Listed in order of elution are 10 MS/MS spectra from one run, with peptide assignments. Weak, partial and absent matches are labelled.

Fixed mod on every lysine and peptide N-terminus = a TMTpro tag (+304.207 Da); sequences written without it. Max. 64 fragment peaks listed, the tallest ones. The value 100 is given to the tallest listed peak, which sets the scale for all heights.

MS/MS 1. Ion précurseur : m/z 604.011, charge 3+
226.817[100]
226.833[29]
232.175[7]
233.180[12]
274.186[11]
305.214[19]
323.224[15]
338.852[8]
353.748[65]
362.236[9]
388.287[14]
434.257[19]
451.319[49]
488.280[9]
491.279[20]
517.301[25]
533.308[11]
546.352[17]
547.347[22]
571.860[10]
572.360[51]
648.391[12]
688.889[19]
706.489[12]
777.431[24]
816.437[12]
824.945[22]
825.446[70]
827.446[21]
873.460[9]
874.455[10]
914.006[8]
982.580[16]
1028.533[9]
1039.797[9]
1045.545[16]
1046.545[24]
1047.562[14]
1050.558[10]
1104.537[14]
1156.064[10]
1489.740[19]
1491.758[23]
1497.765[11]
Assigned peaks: 353.748 = y3(2+) | 451.319 = y1 | 517.301 = y6(2+) | 777.431 = b4 | 688.889 = y9(2+) | 434.257 = b1 | 305.214 = tag ion | 1104.537 = b7 | 648.391 = b3 | 706.489 = y3
ID: ELTQ(+0.98)PDDVRK [99%]

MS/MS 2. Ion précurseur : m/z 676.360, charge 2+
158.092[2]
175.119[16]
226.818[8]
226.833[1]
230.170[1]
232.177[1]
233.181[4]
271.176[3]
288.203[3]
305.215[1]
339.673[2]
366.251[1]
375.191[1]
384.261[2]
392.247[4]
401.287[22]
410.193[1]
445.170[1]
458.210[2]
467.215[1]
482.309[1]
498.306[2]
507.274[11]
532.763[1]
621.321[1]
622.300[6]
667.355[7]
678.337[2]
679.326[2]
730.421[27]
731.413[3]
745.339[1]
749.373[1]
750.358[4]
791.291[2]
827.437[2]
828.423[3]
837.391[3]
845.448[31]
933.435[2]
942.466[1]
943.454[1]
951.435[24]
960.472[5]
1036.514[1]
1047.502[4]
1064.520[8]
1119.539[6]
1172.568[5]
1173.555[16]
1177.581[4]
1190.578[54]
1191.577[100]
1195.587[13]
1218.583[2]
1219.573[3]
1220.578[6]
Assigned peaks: 845.448 = y8 | 730.421 = y7 | 951.435 = b7 | 401.287 = y3 | 175.119 = y1 | 507.274 = b2 | 1064.520 = b8 | 667.355 = precursor-H2O(2+) | 622.300 = b3 | 960.472 = y9 | 750.358 = b5 | 392.247 = b1 | 271.176 = y2-NH3 | 828.423 = y8-NH3 | 837.391 = b6 | 288.203 = y2 | 158.092 = y1-NH3 | 679.326 = b4 | 384.261 = y3-NH3 | 498.306 = y4-NH3 | 827.437 = y8-H2O | 943.454 = y9-NH3 | 305.215 = tag ion | 942.466 = y9-H2O
ID: SDN(+0.98)GASNLLR [95%]

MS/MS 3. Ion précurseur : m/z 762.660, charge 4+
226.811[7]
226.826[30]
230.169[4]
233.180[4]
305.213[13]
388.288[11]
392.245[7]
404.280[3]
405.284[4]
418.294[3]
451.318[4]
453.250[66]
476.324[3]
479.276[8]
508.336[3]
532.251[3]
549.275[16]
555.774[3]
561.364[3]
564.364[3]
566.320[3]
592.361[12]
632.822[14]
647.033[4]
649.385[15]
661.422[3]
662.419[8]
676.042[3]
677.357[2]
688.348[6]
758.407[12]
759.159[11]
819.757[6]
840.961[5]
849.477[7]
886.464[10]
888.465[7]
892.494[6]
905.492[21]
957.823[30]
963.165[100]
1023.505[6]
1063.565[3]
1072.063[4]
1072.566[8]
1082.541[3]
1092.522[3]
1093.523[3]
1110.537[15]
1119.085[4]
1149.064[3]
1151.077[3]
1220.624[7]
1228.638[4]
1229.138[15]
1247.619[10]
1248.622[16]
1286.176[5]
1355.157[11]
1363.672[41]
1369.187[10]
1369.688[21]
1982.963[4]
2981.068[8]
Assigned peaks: 453.250 = y7(2+) | 905.492 = y7 | 549.275 = y4 | 1110.537 = b9 | 649.385 = b4 | 632.822 = y10(2+) | 305.213 = tag ion | 592.361 = b3 | 758.407 = precursor-NH3(4+) | 1247.619 = y10-NH3 | 479.276 = b2 | 1072.566 = b15(2+) 13C | 392.245 = b1 | 888.465 = y7-NH3 | 892.494 = b12(2+) | 688.348 = y5-NH3 | 1023.505 = b8 | 1072.063 = b15(2+) | 1228.638 = y19(2+) | 1093.523 = b9-H2O 13C | 1092.522 = b9-H2O | 1082.541 = a9 | 1063.565 = b15-NH3(2+) | 566.320 = y11(3+) | 564.364 = a3 | 532.251 = y4-NH3
ID: SSLGYN(-17.03)GGSLQKPFDSIRPNYR [35%] or something unlisted [65%]

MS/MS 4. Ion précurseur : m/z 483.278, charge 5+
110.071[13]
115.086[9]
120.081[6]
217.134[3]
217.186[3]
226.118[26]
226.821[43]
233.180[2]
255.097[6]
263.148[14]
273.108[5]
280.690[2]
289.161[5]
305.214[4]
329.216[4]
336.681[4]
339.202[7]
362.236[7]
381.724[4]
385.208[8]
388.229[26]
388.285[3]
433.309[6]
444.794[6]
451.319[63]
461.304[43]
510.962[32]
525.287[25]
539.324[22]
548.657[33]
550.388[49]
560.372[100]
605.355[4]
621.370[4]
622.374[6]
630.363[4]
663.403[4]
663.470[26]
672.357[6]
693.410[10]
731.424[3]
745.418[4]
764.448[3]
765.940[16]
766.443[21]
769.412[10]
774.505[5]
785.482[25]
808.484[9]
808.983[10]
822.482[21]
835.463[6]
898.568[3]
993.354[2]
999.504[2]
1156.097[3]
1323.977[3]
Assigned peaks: 548.657 = b12(3+) | 510.962 = b11(3+) | 388.229 = y3 | 525.287 = y4 | 766.443 = b11(2+) 13C | 822.482 = b12(2+) | 765.940 = b11(2+) | 263.148 = y4(2+) | 110.071 = immonium H | 769.412 = y6 | 385.208 = y6(2+) | 672.357 = y5 | 120.081 = immonium F | 289.161 = y2 | 745.418 = b4-NH3 | 305.214 = tag ion | 336.681 = y5(2+) | 381.724 = b4(2+)
ID: RTAELRPLTMGLPFHVNR [90%]

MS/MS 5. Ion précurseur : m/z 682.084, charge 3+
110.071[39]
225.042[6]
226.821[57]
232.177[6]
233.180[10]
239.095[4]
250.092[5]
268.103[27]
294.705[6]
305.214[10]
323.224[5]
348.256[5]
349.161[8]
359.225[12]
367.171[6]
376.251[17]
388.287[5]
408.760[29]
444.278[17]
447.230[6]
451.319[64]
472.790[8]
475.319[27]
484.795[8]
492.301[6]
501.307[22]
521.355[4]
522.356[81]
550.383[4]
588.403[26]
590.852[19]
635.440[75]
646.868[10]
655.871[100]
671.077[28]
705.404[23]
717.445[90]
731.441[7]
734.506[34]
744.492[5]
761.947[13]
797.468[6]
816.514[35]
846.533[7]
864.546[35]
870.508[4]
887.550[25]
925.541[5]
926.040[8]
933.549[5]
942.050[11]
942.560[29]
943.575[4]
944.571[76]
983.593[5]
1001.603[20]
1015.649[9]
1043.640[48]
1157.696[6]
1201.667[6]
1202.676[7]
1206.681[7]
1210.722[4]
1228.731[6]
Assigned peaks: nothing assigned
ID: unidentified

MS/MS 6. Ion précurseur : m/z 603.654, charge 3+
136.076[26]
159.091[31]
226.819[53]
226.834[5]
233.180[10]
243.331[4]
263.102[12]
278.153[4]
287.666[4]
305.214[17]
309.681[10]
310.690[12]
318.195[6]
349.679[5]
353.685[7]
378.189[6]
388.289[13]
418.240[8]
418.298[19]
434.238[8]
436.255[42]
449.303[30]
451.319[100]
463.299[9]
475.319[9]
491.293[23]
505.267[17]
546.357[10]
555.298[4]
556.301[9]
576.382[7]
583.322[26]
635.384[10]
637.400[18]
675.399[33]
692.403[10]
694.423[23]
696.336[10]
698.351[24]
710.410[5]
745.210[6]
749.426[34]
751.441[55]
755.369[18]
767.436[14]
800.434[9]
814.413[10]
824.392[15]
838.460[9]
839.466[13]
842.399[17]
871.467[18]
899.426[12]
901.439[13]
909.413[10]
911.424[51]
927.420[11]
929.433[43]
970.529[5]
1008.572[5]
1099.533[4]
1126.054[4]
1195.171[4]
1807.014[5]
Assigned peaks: 451.319 = y1 | 911.424 = b6-H2O | 929.433 = b6 | 436.255 = b1 | 749.426 = y4-H2O | 159.091 = immonium W | 583.322 = b2 | 698.351 = b3 | 755.369 = b4 | 842.399 = b5 | 305.214 = tag ion | 824.392 = b5-H2O | 767.436 = y4 | 901.439 = a6 | 635.384 = y2-H2O | 692.403 = y3-H2O | 556.301 = y8(2+) | 710.410 = y3 | 1099.533 = b8
ID: MFDGSSIGGW(+15.99)K [55%] or something unlisted [45%]

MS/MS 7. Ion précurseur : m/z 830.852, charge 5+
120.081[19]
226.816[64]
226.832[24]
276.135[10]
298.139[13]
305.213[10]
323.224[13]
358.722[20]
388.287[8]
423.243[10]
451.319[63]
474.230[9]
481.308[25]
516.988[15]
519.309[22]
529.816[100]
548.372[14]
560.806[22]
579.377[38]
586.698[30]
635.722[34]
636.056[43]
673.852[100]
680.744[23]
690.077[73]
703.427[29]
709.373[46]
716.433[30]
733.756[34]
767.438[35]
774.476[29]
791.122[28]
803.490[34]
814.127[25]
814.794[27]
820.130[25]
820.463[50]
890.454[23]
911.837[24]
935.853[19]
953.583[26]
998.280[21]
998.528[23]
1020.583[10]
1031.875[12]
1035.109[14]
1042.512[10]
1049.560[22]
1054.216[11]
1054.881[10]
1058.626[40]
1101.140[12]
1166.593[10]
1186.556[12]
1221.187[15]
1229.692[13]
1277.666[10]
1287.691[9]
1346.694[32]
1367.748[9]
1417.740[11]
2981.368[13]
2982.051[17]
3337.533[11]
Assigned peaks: 529.816 = b7(2+) | 673.852 = y9(2+) | 690.077 = b13(3+) | 451.319 = y1 | 820.463 = b17(3+) 13C | 709.373 = y10(2+) | 636.056 = b12(3+) 13C | 1058.626 = b7 | 579.377 = y2 | 767.438 = b15(3+) | 635.722 = b12(3+) | 733.756 = b14(3+) | 1346.694 = y9 | 586.698 = b11(3+) | 716.433 = y3 | 774.476 = b9(2+) | 791.122 = b16(3+) | 820.130 = b17(3+) | 911.837 = b19(3+) | 890.454 = y13(2+) | 1049.560 = y6 | 560.806 = y7(2+) | 358.722 = y3(2+) | 120.081 = immonium F | 1221.187 = b17-NH3(2+) | 298.139 = int. APE | 1229.692 = b17(2+) | 1417.740 = y10 | 423.243 = y4(2+) | 305.213 = tag ion | 276.135 = int. FQ
ID: RVAAIQN(+0.98)GKPIFYMTASFQAPEAGFEHQK [95%]

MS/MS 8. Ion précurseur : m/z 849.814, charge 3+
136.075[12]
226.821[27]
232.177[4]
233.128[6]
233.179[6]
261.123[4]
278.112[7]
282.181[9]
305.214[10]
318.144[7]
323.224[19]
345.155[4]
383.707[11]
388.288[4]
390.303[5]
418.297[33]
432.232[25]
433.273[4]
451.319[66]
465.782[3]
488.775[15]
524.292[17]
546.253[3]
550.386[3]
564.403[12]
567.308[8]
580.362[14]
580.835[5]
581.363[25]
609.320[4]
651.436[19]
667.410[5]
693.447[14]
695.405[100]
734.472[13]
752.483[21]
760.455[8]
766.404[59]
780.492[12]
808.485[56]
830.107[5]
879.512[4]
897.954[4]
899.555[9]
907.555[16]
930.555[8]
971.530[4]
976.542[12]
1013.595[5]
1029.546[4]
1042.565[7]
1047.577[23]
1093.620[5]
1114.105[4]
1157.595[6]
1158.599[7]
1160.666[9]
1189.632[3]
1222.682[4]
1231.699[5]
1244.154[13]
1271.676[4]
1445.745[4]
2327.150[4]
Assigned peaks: 451.319 = y1 | 766.404 = b4 | 1047.577 = b7 | 752.483 = y4 | 651.436 = y3 | 734.472 = y4-H2O | 976.542 = b6 | 564.403 = y2 | 305.214 = tag ion | 282.181 = int. APL | 899.555 = y5 | 1160.666 = b8 | 567.308 = b2 | 1013.595 = y6 | 1231.699 = b9
ID: FDQAPLAIASSQNFTSIK selected as M+1 [90%]

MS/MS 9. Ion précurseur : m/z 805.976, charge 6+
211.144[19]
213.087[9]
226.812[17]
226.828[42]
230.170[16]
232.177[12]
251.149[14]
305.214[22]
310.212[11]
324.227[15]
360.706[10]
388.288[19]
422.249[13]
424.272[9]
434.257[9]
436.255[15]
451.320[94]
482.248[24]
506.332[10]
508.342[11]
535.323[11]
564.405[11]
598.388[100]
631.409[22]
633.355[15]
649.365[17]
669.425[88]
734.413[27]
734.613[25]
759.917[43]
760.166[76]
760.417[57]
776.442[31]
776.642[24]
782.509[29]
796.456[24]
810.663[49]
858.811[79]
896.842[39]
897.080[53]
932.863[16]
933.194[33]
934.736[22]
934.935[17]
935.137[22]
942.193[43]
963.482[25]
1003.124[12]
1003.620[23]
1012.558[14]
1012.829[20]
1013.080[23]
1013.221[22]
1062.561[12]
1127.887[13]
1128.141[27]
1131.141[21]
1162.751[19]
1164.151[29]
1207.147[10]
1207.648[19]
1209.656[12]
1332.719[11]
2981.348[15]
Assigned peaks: 598.388 = y2 | 451.320 = y1 | 669.425 = y3 | 858.811 = b14(3+) | 897.080 = y11(2+) | 942.193 = b16(3+) | 782.509 = y4 | 1003.620 = y13(2+) 13C | 631.409 = int. PTK | 305.214 = tag ion | 1162.751 = y8 | 633.355 = b3 | 1003.124 = y13(2+) | 310.212 = int. PLV | 434.257 = b1
ID: EQALDITKNEEKFDLHPDPTKPLVALAFK selected as M+2 [85%] or something unlisted [15%]

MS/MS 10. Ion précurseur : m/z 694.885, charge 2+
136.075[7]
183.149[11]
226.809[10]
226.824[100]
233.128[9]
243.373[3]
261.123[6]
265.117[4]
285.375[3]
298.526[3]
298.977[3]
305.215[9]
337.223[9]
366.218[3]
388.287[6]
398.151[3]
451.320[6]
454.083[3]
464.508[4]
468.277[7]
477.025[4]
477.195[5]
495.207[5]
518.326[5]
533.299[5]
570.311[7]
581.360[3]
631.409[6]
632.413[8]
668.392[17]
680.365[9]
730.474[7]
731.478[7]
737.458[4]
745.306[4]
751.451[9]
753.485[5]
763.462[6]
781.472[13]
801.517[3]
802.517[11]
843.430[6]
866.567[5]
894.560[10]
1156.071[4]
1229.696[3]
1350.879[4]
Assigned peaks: 668.392 = b3 | 781.472 = b4 | 894.560 = b5 | 305.215 = tag ion | 468.277 = b1 | 136.075 = immonium Y | 763.462 = b4-H2O | 753.485 = a4 | 495.207 = y4 | 477.195 = y4-H2O | 866.567 = a5 | 581.360 = b2 | 398.151 = y3
ID: YLSLLPYTD [99%]

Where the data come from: Protease for the digest: trypsin. The mass spectrometer was Orbitrap Fusion Lumos.